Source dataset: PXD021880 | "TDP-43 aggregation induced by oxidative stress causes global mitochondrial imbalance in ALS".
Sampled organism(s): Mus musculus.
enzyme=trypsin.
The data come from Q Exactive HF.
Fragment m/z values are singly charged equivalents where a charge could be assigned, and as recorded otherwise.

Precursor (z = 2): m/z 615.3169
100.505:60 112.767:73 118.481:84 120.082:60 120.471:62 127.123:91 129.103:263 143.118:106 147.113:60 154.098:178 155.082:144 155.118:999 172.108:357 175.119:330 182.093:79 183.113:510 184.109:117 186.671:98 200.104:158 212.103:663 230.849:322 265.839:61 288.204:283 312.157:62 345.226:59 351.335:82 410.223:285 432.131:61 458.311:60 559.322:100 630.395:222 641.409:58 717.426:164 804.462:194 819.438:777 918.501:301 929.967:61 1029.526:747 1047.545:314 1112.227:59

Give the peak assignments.
* 175.12 = y1
* 288.20 = y2
* 559.32 = y5
* 819.44 = y7
* 410.22 = y7++
* 200.10 = b2
* 182.09 = b2-H2O
* 172.11 = a2

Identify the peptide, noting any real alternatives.
- QAPNPYAAEIR (confidence 99%)

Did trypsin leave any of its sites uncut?
Zero.